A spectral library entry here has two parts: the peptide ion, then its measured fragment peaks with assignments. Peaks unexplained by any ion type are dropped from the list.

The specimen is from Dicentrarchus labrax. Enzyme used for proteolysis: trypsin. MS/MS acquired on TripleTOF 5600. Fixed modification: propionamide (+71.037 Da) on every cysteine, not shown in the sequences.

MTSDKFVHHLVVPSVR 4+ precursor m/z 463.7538
[110.072, 11] <H immonium> / [229.639, 13] <y4++> / [274.191, 8] <y2> / [361.217, 11] <y3> / [458.276, 100] <y4> / [542.258, 10] <b9++>
[557.341, 15] <y5> / [598.798, 13] <b10++> / [648.340, 21] <b11++> / [697.863, 13] <b12++> / [769.486, 13] <y7> / [906.557, 6] <y8>
[946.445, 8] <b8> / [1720.971, 8] <y15>
Assignment confidence: high, 99%

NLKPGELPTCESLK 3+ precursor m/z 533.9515
[147.113, 4] <y1> / [228.132, 18] <b2> / [284.122, 22] <internal PGE> / [347.225, 7] <y3> / [356.233, 4] <b3> / [376.722, 21] <b7++>
[415.707, 18] <y7-H2O++> / [476.272, 13] <y4> / [528.279, 4] <p-NH3+++> / [621.345, 13] <b6-H2O> / [622.321, 12] <b6-NH3> / [639.349, 100] <b6>
[650.317, 22] <y5> / [734.407, 9] <b7-H2O> / [735.412, 10] <b7-NH3> / [751.360, 34] <y6> / [752.422, 98] <b7> / [830.414, 19] <y7-H2O>
[848.418, 69] <y7> / [1372.692, 10] <y12>
Assignment confidence: high, 99%

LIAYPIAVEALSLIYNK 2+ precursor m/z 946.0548
[136.075, 9] <Y immonium> / [183.149, 10] <internal PI-CO> / [199.180, 40] <a2> / [207.113, 7] <internal AY-CO> / [211.144, 12] <internal PI> / [227.175, 83] <b2>
[235.106, 4] <internal AY> / [261.154, 11] <y2> / [282.181, 20] <internal PIA> / [298.213, 100] <b3> / [348.193, 9] <internal IAY> / [371.192, 4] <internal AVEA>
[381.250, 11] <internal PIAV> / [424.219, 27] <y3> / [433.282, 36] <a4> / [445.244, 8] <internal IAYP> / [461.276, 21] <b4> / [510.291, 10] <internal PIAVE>
[537.304, 14] <y4> / [558.328, 7] <b5> / [581.331, 16] <internal PIAVEA> / [650.386, 13] <y5> / [671.412, 5] <b6> / [737.421, 25] <y6>
[742.450, 6] <b7> / [841.518, 5] <b8> / [850.506, 14] <y7> / [921.545, 20] <y8> / [1050.588, 34] <y9> / [1149.659, 31] <y10>
[1220.693, 41] <y11> / [1333.774, 14] <y12> / [1412.808, 7] <y13-H2O> / [1430.827, 24] <y13> / [1593.897, 17] <y14> / [1891.097, 13] <p>
Assignment confidence: high, 99%